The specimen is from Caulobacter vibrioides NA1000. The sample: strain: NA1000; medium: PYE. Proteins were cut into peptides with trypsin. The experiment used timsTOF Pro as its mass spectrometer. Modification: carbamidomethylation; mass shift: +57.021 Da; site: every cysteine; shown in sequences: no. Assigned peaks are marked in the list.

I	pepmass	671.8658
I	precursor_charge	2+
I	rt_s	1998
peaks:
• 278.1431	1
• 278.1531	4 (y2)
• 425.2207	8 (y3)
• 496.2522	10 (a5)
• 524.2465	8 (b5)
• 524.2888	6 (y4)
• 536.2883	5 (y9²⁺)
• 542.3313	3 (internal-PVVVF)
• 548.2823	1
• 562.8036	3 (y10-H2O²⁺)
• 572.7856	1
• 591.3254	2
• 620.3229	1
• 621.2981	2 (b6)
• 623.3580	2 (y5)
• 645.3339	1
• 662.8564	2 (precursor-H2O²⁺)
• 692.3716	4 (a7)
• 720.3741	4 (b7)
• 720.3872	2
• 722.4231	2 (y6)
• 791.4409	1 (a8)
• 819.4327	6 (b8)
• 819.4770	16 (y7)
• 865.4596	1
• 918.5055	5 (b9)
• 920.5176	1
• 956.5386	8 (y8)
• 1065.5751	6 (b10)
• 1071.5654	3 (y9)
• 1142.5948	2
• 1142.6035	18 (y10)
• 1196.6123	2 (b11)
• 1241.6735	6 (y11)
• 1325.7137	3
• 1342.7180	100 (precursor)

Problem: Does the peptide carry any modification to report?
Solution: No reportable modification.

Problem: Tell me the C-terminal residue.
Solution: Lysine (K).

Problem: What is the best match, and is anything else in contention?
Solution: TVADHPVVVFMK
Estimated confidence: very strong, 99%